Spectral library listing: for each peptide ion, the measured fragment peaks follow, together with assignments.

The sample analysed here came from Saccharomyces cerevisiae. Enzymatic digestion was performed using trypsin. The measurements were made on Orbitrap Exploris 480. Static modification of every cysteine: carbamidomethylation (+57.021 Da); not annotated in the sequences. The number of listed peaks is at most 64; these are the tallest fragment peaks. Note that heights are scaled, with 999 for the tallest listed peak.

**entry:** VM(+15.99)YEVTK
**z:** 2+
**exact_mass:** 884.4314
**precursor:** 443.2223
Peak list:
166.086  999
639.334  759 = y5
786.371  544 = y6
722.372  409 = y6-CH4SO
248.161  319 = y2
411.223  309 = parent-CH4SO(2+)
129.102  267 = y1-H2O
293.114  236
147.113  233 = y1
347.229  209 = y3
247.111  174 = b2
110.071  159
361.689  158 = y6-CH4SO(2+)
130.086  155 = y1-NH3
476.271  141 = y4
183.113  139 = b2-CH4SO
440.146  125 = internal-M(+15.99)YE
311.107  125
748.364  112
230.083  111
635.276  106
475.217  105 = b4-CH4SO
230.150  101 = y2-H2O
155.118  95
539.214  92 = b4
136.076  81 = immonium Y
175.119  81
392.183  80 = internal-YEV
223.156  61
201.124  60
649.316  56
283.111  54
493.228  52 = internal-YEVT
265.118  52
376.152  51
251.151  50
695.345  48
458.262  47 = y4-H2O
410.176  43 = b3
511.224  41 = a4
574.288  40 = b5-CH4SO
393.691  40 = y6(2+)
621.322  37 = y5-H2O
402.214  36
304.163  36
434.193  35
375.688  32
675.334  31 = b6-CH4SO
576.275  29
173.129  29
330.168  28 = internal-EVT
199.180  27
640.345  25
200.104  24
447.227  24
102.055  23 = immonium E
138.066  23
312.155  23 = internal-EVT-H2O
346.179  22 = b3-CH4SO
768.364  22 = y6-H2O
239.094  21
638.287  17 = b5
128.610  17
378.797  17
Probability: 99%

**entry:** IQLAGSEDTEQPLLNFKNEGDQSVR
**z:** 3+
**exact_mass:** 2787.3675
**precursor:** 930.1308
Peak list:
242.150  999 = b2
1616.849  481 = y14
1218.078  476 = y22(2+)+i
1182.557  460
1182.070  295 = y21(2+)
131.118  294
1217.579  286 = y22(2+)
1293.637  280 = y11
355.236  265 = b3
489.282  239 = y4
1274.121  237 = y23(2+)
808.922  229 = y14(2+)
904.418  173 = y8
1154.050  159
193.123  158
225.125  153 = b2-NH3
1406.693  151 = y12
1032.511  144 = y9
131.086  140
1046.020  139
864.442  130 = y15-NH3(2+)
1266.104  130
105.070  129
1045.501  128 = y18(2+)
177.091  127
133.101  126
661.323  125 = y6
149.097  120
1294.612  115
790.367  111 = y7
988.004  111 = y17(2+)
1153.568  104 = y20(2+)
117.070  104
119.085  101
157.101  97
167.107  94
175.116  93 = y1
185.133  91
169.086  89
227.508  89
203.107  85
313.185  84
153.091  83
672.251  80
135.081  79
1180.566  78
886.762  78
151.076  77
653.023  76
109.065  74
1163.064  73
195.101  73
131.398  72
307.192  70
1179.595  70 = y10
800.390  69
1276.611  68 = y11-NH3
125.060  67
179.105  64
101.060  64
107.085  63
201.128  63
133.065  60
221.118  59
Probability: 99%

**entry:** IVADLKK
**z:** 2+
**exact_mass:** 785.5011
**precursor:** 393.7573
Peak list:
574.356  999 = y5
129.102  945 = y1-H2O
185.165  930 = a2
673.423  653 = y6
358.889  211
351.948  205
275.208  204 = y2
213.160  201 = b2
388.293  199 = y3
147.113  197 = y1
242.187  179 = internal-LK
375.948  151
286.140  150 = internal-VAD
136.076  148
503.319  140 = y4
130.086  106 = y1-NH3
171.150  84
175.118  82
516.293  73
399.223  72 = b4
110.072  65
375.408  64
201.121  59
537.819  56
354.194  54
793.214  53
115.086  53
Probability: 99%

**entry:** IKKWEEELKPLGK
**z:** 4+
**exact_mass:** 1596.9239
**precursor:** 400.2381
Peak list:
129.102  999 = y1-H2O
414.272  290 = y4
204.134  223 = y2
375.235  134
207.639  122 = y4(2+)
147.113  112 = y1
102.055  104 = immonium E
943.490  96 = b7
183.149  94
678.882  90 = y11(2+)
616.365  89
157.133  89
495.958  81 = y12(3+)+i
317.218  79 = y3
120.081  79
130.086  77 = y1-NH3
489.947  61
211.145  58
159.093  58 = immonium W
495.625  55 = y12(3+)
175.119  54
542.369  54 = y5
391.236  52
614.840  51 = y10(2+)
262.151  49
830.404  45
101.108  45 = immonium K
472.247  44 = b7(2+)
606.320  40 = y10-NH3(2+)
130.066  38
186.124  37 = b4(3+)
489.276  36
286.178  34
187.108  34 = y2-NH3
110.072  33
365.230  32
136.076  31
358.129  30
268.166  30 = internal-PLG
382.686  29
242.187  29 = b2
815.391  29
257.198  28
173.129  27
913.540  26 = y8
447.578  26
598.351  26
254.150  26
215.140  25
352.129  25
261.156  25
925.478  24 = b7-H2O
366.643  23
316.130  23
383.748  22 = y7-H2O(2+)
1042.596  22 = y9
514.792  21
170.060  21
328.223  21 = y6(2+)
489.620  21
259.094  20
471.749  20
157.695  19
396.261  19 = y4-H2O
Probability: 99%

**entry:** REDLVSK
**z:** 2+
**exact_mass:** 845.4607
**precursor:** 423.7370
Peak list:
514.260  999 = b4
613.332  878 = b5
129.102  719 = y1-H2O
700.359  380 = b6
401.178  350 = b3
147.113  347 = y1
585.338  295 = a5
234.144  271 = y2
145.639  234
561.644  229
239.954  224
293.026  222
Probability: 98%